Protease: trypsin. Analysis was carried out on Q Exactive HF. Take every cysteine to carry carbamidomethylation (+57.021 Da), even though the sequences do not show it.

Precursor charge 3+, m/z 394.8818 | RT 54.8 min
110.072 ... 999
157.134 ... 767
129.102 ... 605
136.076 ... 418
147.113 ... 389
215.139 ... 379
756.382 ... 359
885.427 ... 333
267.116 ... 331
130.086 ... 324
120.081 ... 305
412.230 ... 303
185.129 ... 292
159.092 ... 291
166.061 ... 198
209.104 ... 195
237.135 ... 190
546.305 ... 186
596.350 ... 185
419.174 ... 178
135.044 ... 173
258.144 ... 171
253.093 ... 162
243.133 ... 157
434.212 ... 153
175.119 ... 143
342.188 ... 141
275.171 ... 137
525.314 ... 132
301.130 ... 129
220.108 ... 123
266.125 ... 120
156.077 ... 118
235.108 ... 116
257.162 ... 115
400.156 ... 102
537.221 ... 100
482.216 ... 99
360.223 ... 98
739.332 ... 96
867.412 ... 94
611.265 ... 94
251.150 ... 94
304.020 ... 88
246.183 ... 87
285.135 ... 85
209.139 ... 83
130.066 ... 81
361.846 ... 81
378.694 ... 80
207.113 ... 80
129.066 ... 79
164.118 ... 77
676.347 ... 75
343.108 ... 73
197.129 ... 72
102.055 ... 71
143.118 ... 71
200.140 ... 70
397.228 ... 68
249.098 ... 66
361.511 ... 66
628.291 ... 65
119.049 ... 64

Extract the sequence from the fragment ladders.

With a charge of 3+, the precursor at m/z 394.8818 amounts to 1181.624 Da as a neutral molecule.

y series from the C-terminal end, starting value H2O + H+ (19.018):
y1 147.113: +128.095 = K
y2 275.171: +128.058 = Q
y3 412.230: +137.059 = H
y4 525.314: +113.084 = L/I
y5 596.350: +71.036 = A
y6 756.382: +160.032 = C(+57.02)
y7 885.427: +129.045 = E
Last y -> MH+ (whole peptide): 297.20 = a gap, left open

Together the steps give <297.20>ECALHQK, with each open stretch written as its mass. Each L may be isoleucine.

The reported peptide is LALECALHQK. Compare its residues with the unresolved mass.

- LAL: calculated 297.205, observed 297.20
Peptide mass: 1181.623 Da (calculated).

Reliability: secure
Peak annotations: 147.113 y1, 275.171 y2, 412.230 y3, 525.314 y4, 596.350 y5, 756.382 y6, 378.694 y6^2+, 885.427 y7, 185.129 b2, 129.102 y1-H2O, 130.086 y1-NH3, 257.162 y2-H2O, 258.144 y2-NH3, 867.412 y7-H2O, 434.212 y7-H2O^2+, 157.134 a2, 215.139 internal LE-CO, 243.133 internal LE, 251.150 internal LH, 266.125 internal HQ, 482.216 internal CALH, 102.055 imm E, 110.072 imm H